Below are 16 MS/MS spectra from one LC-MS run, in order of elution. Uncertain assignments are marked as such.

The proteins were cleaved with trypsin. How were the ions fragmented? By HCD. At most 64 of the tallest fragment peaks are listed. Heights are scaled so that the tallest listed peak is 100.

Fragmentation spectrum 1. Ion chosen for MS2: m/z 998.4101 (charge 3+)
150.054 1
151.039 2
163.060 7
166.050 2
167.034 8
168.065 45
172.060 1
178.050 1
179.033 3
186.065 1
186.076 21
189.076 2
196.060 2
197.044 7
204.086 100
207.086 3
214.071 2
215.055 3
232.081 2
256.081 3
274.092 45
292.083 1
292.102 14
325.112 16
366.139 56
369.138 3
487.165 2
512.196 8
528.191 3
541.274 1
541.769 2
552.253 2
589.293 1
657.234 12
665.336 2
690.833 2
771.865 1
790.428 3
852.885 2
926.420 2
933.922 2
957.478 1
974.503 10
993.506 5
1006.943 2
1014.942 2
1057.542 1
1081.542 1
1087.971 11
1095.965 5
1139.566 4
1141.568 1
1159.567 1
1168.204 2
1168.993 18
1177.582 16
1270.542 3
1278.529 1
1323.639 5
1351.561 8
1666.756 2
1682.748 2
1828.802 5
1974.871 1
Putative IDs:
- N[+2018.7084]QTHAIYK (confidence 90%)
Calculated mass: 2992.2065 Da; Matched intensity: 69%; Measured neutral mass: 2992.208 Da
Peaks accounted for:
b5: 552.253
b6: 665.336
HexNAc-2H2O oxonium: 168.065
HexNAc-H2O oxonium: 186.076
HexNAc oxonium: 204.086
NeuAc-H2O oxonium: 274.092
NeuAc oxonium: 292.102
HexHexNAc oxonium: 366.139
HexHexNAcFuc oxonium: 512.196
Hex2HexNAc oxonium: 528.191
Y1(2+): 589.293
HexHexNAcNeuAc oxonium: 657.234
Y2(2+): 690.833
Y3(2+): 771.865
Y4(2+): 852.885
Y5(2+): 933.922
Y0: 974.503
Y1: 1177.582
Y1+Fuc: 1323.639

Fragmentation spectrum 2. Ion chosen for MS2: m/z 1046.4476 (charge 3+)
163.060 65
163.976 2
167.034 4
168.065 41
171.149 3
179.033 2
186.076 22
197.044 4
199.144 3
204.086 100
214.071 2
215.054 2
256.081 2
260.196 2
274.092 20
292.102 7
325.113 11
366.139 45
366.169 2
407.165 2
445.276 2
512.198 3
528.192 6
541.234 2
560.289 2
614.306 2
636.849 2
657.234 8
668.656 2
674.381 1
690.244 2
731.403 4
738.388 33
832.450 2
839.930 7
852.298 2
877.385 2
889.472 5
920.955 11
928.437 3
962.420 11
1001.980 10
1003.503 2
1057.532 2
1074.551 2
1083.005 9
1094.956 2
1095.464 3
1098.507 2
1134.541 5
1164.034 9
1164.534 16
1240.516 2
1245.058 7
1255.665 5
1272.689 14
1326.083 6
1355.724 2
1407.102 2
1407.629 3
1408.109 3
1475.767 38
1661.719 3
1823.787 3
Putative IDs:
- VVANGTGTQGQLK with an N-glycan of about 1865 Da, composition not settled (confidence 90%)
Measured neutral mass: 3136.321 Da
Peaks accounted for:
y2: 260.196
y4: 445.276
y6: 674.381
y7: 731.403
y8: 832.450
y9: 889.472
y11: 1074.551
b2: 199.144
y11-17: 1057.532
a2: 171.149
HexNAc-2H2O oxonium: 168.065
HexNAc-H2O oxonium: 186.076
HexNAc oxonium: 204.086
HexHexNAc oxonium: 366.139
Hex2HexNAc oxonium: 528.192
Y2(3+): 560.289
Y3(3+): 614.306
Y0(2+): 636.849
Y1(2+): 738.388
Y2(2+): 839.930
Y3(2+): 920.955
Y4(2+): 1001.980
Y5(2+): 1083.005
Y0: 1272.689
Y1: 1475.767

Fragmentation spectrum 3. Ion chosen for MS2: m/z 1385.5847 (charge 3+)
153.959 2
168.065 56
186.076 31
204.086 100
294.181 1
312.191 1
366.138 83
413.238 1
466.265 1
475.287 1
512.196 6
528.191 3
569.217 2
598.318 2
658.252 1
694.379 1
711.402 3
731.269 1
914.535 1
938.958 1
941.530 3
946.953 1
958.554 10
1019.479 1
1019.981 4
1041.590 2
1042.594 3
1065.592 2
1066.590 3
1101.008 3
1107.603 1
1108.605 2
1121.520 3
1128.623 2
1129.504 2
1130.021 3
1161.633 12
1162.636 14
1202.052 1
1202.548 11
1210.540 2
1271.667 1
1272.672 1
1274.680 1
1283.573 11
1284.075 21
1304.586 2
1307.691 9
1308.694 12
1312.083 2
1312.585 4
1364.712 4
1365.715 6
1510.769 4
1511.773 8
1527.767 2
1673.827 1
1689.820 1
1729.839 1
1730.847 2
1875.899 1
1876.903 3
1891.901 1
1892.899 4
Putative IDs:
- TPLTANITK plus an N-glycan near 3194 Da; its composition is open, taking the precursor as the M+2 isotope peak (confidence 90%)
Measured neutral mass: 4153.732 Da
Peaks accounted for:
y4: 475.287
b3: 312.191
b4: 413.238
b6: 598.318
b7: 711.402
b3-18: 294.181
b5-18: 466.265
b7-17: 694.379
HexNAc-2H2O oxonium: 168.065
HexNAc-H2O oxonium: 186.076
HexNAc oxonium: 204.086
HexHexNAc oxonium: 366.138
HexHexNAcFuc oxonium: 512.196
Hex2HexNAc oxonium: 528.191
Y0: 958.554
Y1: 1161.633
Y1+Fuc: 1307.691
Y2: 1364.712
Y2+Fuc: 1510.769
Y1 isotope: 1162.636
Y1+Fuc isotope: 1308.694
Y2 isotope: 1365.715
Y2+Fuc isotope: 1511.773

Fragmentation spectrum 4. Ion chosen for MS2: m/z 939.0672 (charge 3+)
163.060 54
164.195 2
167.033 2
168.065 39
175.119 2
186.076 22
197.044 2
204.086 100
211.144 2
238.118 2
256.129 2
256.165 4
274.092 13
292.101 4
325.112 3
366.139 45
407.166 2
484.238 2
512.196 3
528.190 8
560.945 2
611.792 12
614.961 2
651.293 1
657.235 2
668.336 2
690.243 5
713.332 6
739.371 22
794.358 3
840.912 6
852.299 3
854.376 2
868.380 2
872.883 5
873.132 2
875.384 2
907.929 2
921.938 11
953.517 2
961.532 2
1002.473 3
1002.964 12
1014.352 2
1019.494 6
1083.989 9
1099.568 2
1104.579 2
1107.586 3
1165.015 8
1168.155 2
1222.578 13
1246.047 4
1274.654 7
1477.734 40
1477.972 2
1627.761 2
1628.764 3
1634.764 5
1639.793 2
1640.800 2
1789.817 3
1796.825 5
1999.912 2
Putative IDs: unassigned
Measured neutral mass: 2814.180 Da

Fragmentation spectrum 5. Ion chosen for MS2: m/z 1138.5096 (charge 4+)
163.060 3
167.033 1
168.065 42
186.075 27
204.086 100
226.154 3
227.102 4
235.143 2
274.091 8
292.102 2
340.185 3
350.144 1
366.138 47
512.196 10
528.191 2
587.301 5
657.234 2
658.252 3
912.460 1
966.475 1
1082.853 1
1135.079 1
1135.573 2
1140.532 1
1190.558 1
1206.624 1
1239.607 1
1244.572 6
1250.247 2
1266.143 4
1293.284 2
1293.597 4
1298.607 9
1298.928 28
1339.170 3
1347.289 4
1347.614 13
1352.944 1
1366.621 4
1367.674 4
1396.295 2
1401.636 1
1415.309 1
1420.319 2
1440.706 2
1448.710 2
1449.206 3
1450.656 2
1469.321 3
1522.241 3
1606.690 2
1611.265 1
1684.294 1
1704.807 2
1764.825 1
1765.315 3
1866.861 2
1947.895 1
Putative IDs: none found
Measured neutral mass: 4550.009 Da

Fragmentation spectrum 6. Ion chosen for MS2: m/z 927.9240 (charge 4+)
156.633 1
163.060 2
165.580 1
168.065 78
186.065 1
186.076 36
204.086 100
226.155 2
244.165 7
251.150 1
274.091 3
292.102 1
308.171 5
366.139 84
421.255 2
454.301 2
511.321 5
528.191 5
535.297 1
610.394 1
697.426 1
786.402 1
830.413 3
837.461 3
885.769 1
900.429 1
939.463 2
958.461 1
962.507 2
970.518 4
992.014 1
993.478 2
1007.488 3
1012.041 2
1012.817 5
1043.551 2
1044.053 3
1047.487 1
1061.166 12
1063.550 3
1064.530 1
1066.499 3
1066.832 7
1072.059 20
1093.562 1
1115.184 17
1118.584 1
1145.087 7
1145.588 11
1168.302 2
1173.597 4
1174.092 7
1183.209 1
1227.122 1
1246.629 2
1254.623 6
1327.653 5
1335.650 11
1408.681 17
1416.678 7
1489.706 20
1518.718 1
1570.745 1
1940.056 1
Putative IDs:
- LHINHNNLTESVGPLPK carrying about 1826 Da of N-glycan of unsettled composition (confidence 90%)
Measured neutral mass: 3707.667 Da
Peaks accounted for:
y2: 244.165
y4: 454.301
y5: 511.321
y6: 610.394
y7: 697.426
b2: 251.150
b5(2+): 308.171
y2-18: 226.155
HexNAc-2H2O oxonium: 168.065
HexNAc-H2O oxonium: 186.076
HexNAc oxonium: 204.086
HexHexNAc oxonium: 366.139
Hex2HexNAc oxonium: 528.191
Y1(2+): 1043.551
Y2(2+): 1145.087
Y1(2+) isotope: 1044.053
Y2(2+) isotope: 1145.588

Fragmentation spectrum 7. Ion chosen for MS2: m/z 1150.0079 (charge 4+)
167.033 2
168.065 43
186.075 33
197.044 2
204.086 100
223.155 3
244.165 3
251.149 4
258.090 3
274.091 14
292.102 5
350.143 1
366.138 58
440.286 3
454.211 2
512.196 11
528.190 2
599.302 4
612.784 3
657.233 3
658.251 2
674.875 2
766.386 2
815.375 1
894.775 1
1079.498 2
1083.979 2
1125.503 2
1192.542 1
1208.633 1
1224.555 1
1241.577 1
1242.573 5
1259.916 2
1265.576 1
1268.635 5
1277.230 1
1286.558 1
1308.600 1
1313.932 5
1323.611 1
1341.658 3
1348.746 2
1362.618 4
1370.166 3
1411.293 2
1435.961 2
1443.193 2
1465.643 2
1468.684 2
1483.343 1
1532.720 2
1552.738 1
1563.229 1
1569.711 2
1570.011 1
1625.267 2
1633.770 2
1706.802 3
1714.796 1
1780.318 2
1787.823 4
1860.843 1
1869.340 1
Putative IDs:
- HIWSLEISNKPN[+2262.8143]VSEPEEPK at M+1 (confidence 90%)
Calculated mass: 4594.9842 Da; Matched intensity: 77%; Measured neutral mass: 4596.002 Da (M+1 peak)
Peaks accounted for:
y2: 244.165
y5: 599.302
y7: 815.375
b2: 251.149
b6: 766.386
b10: 1208.633
a2: 223.155
HexNAc-2H2O oxonium: 168.065
HexNAc-H2O oxonium: 186.075
HexNAc oxonium: 204.086
NeuAc-H2O oxonium: 274.091
NeuAc oxonium: 292.102
HexHexNAc oxonium: 366.138
HexHexNAcFuc oxonium: 512.196
Hex2HexNAc oxonium: 528.190
HexHexNAcNeuAc oxonium: 657.233
Y1+Fuc(3+): 894.775
Y1(2+): 1268.635
Y1+Fuc(2+): 1341.658
Y2(2+): 1370.166
Y2+Fuc(2+): 1443.193

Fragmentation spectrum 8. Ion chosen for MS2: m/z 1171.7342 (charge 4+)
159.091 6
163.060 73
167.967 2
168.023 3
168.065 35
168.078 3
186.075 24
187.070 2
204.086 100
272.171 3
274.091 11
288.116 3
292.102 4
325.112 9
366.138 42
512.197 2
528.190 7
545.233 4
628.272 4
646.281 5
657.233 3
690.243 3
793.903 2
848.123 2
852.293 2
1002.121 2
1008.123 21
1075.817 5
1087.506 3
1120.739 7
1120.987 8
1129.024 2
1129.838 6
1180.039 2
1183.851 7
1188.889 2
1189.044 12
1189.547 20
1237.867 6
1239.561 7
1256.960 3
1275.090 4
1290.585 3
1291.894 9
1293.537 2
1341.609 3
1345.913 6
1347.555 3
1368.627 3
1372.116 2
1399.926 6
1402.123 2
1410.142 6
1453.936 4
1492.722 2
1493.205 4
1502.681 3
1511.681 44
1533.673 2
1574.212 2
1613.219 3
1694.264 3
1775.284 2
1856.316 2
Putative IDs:
- GETWATPNC[+57.0215]SEATC[+57.0215]EGNNVISLRPR with an N-glycan of about 1865 Da, composition not settled (confidence 90%)
Measured neutral mass: 4682.908 Da
Peaks accounted for:
y2: 272.171
y14(2+): 793.903
y19(2+): 1087.506
b2: 187.070
b3: 288.116
b5: 545.233
b6: 646.281
y20-18(2+): 1129.024
b6-18: 628.272
HexNAc-2H2O oxonium: 168.065
HexNAc-H2O oxonium: 186.075
HexNAc oxonium: 204.086
HexHexNAc oxonium: 366.138
Hex2HexNAc oxonium: 528.190
Y1(3+): 1008.123
Y2(3+): 1075.817
Y3(3+): 1129.838
Y4(3+): 1183.851
Y5(3+): 1237.867
Y0(2+): 1410.142
Y1(2+): 1511.681
Y2(2+): 1613.219
Y4(2+): 1775.284
imm W: 159.091

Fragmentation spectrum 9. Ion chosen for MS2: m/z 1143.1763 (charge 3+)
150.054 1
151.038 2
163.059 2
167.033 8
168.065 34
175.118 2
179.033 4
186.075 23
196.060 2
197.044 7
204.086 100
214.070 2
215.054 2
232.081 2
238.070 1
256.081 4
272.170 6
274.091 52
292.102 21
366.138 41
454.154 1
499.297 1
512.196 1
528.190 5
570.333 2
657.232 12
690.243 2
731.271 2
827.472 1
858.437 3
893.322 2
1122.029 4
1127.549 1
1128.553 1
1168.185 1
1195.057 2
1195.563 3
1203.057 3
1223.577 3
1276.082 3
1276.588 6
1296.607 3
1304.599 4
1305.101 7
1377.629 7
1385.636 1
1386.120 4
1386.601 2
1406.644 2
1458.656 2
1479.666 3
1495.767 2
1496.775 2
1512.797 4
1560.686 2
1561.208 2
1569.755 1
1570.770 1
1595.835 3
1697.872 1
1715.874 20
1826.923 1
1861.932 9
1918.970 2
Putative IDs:
- ITDIENGSLANIPR, glycosylated (about 1915 Da of glycan, composition uncertain) (confidence 90%)
Measured neutral mass: 3426.507 Da
Peaks accounted for:
y1: 175.118
y2: 272.170
y4: 499.297
y5: 570.333
y8: 827.472
b11: 1128.553
HexNAc-2H2O oxonium: 168.065
HexNAc-H2O oxonium: 186.075
HexNAc oxonium: 204.086
HexHexNAc oxonium: 366.138
HexHexNAcFuc oxonium: 512.196
Hex2HexNAc oxonium: 528.190
Y1(2+): 858.437
Y4(2+): 1122.029
Y5(2+): 1203.057
Y0: 1512.797
Y1: 1715.874
Y1+Fuc: 1861.932
Y2: 1918.970

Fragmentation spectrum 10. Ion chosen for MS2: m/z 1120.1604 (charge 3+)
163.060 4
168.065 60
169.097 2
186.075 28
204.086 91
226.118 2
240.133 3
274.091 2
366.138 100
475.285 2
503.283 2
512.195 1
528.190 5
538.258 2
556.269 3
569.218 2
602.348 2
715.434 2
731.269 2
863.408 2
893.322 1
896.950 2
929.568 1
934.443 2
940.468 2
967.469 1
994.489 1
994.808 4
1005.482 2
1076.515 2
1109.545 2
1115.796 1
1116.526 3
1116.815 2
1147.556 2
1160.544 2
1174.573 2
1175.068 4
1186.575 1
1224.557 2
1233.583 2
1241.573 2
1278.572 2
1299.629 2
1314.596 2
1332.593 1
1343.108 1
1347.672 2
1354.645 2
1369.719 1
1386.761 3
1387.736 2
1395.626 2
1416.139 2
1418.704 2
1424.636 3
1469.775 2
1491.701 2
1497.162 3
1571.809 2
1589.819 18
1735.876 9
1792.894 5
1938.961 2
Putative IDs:
- EVN[+1971.7189]DTLLVNELK (confidence 90%)
Calculated mass: 3357.4591 Da; Matched intensity: 78%; Measured neutral mass: 3357.459 Da
Peaks accounted for:
y4: 503.283
y5: 602.348
y6: 715.434
y8: 929.568
b10-18: 1109.545
HexNAc-2H2O oxonium: 168.065
HexNAc-H2O oxonium: 186.075
HexNAc oxonium: 204.086
HexHexNAc oxonium: 366.138
HexHexNAcFuc oxonium: 512.195
Hex2HexNAc oxonium: 528.190
Y2(2+): 896.950
Y0: 1386.761
Y1: 1589.819
Y1+Fuc: 1735.876
Y2: 1792.894
Y2+Fuc: 1938.961

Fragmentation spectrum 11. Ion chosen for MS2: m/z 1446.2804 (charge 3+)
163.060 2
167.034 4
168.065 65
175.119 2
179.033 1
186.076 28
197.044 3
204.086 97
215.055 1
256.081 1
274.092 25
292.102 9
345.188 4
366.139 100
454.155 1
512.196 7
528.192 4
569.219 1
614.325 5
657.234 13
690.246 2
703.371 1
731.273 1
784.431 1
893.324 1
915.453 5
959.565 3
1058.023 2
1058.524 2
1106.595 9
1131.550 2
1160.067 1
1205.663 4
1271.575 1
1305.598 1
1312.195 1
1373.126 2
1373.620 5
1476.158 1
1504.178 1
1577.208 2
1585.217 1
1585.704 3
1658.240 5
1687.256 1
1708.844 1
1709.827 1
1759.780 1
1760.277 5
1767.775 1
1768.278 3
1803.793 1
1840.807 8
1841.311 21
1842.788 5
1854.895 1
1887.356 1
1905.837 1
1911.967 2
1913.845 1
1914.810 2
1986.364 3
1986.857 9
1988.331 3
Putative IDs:
- GLTFQQNASSMC[+57.0215]VPDQDTAIR plus an N-glycan near 1997 Da; its composition is open, taking the precursor as the M+1 isotope peak (confidence 90%)
Measured neutral mass: 4335.819 Da
Peaks accounted for:
y1: 175.119
y6: 703.371
y8: 915.453
y11: 1305.598
HexNAc-2H2O oxonium: 168.065
HexNAc-H2O oxonium: 186.076
HexNAc oxonium: 204.086
HexHexNAc oxonium: 366.139
HexHexNAcFuc oxonium: 512.196
Hex2HexNAc oxonium: 528.192
Y1(2+): 1271.575
Y2(2+): 1373.126

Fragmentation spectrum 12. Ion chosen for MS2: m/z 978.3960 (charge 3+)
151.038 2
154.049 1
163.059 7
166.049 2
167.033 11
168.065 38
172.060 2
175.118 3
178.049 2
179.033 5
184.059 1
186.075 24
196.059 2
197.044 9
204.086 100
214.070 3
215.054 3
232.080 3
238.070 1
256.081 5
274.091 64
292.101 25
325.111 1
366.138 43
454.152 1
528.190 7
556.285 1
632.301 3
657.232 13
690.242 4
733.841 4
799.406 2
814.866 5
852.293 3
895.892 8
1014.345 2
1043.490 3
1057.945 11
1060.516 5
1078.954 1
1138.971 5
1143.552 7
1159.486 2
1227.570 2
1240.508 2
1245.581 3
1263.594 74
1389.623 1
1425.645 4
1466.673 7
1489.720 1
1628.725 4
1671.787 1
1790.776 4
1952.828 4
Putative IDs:
- FN[+1872.6505]GSVSFFR (confidence 90%)
Calculated mass: 2932.1643 Da; Matched intensity: 80%; Measured neutral mass: 2932.166 Da
Peaks accounted for:
y1: 175.118
y4: 556.285
y7: 799.406
HexNAc-2H2O oxonium: 168.065
HexNAc-H2O oxonium: 186.075
HexNAc oxonium: 204.086
NeuAc-H2O oxonium: 274.091
NeuAc oxonium: 292.101
HexHexNAc oxonium: 366.138
Hex2HexNAc oxonium: 528.190
Y1(2+): 632.301
HexHexNAcNeuAc oxonium: 657.232
Y2(2+): 733.841
Y3(2+): 814.866
Y4(2+): 895.892
Y0: 1060.516
Y1: 1263.594
Y2: 1466.673
Y3: 1628.725
Y4: 1790.776
Y5: 1952.828

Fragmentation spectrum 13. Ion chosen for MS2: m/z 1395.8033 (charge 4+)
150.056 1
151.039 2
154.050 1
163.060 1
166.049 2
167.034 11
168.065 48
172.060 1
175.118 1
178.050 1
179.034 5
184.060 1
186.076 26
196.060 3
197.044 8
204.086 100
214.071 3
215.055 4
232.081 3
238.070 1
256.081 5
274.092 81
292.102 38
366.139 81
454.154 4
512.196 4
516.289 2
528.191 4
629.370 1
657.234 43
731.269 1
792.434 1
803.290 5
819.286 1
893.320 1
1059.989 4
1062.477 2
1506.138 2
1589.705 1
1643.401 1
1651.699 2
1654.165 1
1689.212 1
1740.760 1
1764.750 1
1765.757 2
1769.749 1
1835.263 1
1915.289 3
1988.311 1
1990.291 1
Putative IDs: no peptide assigned
Measured neutral mass: 5579.184 Da

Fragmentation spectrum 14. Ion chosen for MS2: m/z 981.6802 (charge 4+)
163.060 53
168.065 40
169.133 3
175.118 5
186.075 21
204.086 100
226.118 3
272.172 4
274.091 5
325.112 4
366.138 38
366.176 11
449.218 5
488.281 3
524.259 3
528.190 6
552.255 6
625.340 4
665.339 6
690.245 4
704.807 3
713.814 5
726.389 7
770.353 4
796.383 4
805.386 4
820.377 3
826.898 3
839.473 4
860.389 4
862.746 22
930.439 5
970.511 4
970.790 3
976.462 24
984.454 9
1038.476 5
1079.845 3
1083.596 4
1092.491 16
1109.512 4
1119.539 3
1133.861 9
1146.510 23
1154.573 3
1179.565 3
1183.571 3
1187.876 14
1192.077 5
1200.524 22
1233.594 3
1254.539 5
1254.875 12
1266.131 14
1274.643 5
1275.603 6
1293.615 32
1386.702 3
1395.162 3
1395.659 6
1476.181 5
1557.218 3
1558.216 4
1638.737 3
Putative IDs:
- LDHWLMSNSSELMITHALER carrying about 1541 Da of N-glycan of unsettled composition (confidence 90%)
Measured neutral mass: 3922.692 Da
Peaks accounted for:
y1: 175.118
y4: 488.281
y5: 625.340
y6: 726.389
y7: 839.473
y8: 970.511
y9: 1083.596
y12: 1386.702
b3: 366.176
b4: 552.255
b5: 665.339
b6: 796.383
b14-18(2+): 820.377
a4: 524.259
HexNAc-2H2O oxonium: 168.065
HexNAc-H2O oxonium: 186.075
HexNAc oxonium: 204.086
HexHexNAc oxonium: 366.138
Hex2HexNAc oxonium: 528.190
Y1(3+): 862.746
Y2(3+): 930.439
Y3(3+): 984.454
Y4(3+): 1038.476
Y5(3+): 1092.491
Y0(2+): 1192.077
Y1(2+): 1293.615
Y2(2+): 1395.162
Y3(2+): 1476.181
Y4(2+): 1557.218
Y2(2+) isotope: 1395.659

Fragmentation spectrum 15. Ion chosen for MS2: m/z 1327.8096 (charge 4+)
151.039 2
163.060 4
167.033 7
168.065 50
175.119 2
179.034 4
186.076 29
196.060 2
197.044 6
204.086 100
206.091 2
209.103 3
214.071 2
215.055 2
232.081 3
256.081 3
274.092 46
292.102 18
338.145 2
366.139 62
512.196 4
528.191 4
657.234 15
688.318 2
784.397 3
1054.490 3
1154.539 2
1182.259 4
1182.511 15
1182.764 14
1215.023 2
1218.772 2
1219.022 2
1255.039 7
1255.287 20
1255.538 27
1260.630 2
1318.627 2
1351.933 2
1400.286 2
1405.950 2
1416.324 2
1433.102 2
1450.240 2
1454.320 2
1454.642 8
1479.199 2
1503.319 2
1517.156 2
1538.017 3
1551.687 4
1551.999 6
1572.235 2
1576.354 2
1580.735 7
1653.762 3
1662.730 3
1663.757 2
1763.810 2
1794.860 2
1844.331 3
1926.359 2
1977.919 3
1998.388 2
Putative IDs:
- HAELSFVFLTDGVTGN[+2350.8304]DSLHESAHSMR (confidence 90%)
Calculated mass: 5307.2077 Da; Matched intensity: 65%; Measured neutral mass: 5307.209 Da
Peaks accounted for:
y1: 175.119
y6: 688.318
y10: 1154.539
b2: 209.103
b3: 338.145
b7: 784.397
b11: 1260.630
HexNAc-2H2O oxonium: 168.065
HexNAc-H2O oxonium: 186.076
HexNAc oxonium: 204.086
NeuAc-H2O oxonium: 274.092
NeuAc oxonium: 292.102
HexHexNAc oxonium: 366.139
HexHexNAcFuc oxonium: 512.196
Hex2HexNAc oxonium: 528.191
HexHexNAcNeuAc oxonium: 657.234
Y0(2+): 1479.199
Y1(2+): 1580.735
Y1+Fuc(2+): 1653.762
Y4(2+): 1844.331

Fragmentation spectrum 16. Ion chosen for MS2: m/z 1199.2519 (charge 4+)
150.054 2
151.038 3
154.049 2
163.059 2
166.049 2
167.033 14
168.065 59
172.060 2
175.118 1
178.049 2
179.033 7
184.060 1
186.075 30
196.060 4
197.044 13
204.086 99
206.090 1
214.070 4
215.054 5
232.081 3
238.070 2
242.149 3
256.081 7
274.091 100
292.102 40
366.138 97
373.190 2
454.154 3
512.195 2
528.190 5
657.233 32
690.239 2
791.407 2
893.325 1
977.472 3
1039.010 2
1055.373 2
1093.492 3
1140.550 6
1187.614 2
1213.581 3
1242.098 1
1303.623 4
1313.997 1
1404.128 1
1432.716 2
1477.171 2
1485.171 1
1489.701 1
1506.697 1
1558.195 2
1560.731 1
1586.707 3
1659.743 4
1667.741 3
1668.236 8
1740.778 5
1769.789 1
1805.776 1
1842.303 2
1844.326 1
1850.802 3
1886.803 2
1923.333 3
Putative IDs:
- IQMLSFAGEPLPQN[+2715.9626]SSMAR at M+1 (confidence 90%)
Calculated mass: 4791.9758 Da; Matched intensity: 78%; Measured neutral mass: 4792.978 Da (M+1 peak)
Peaks accounted for:
y1: 175.118
b2: 242.149
b3: 373.190
b7: 791.407
b9: 977.472
b11: 1187.614
HexNAc-2H2O oxonium: 168.065
HexNAc-H2O oxonium: 186.075
HexNAc oxonium: 204.086
NeuAc-H2O oxonium: 274.091
NeuAc oxonium: 292.102
HexHexNAc oxonium: 366.138
HexHexNAcFuc oxonium: 512.195
Hex2HexNAc oxonium: 528.190
HexHexNAcNeuAc oxonium: 657.233
Y0(2+): 1039.010
Y1(2+): 1140.550
Y1+Fuc(2+): 1213.581
Y2(2+): 1242.098
Y5(2+): 1485.171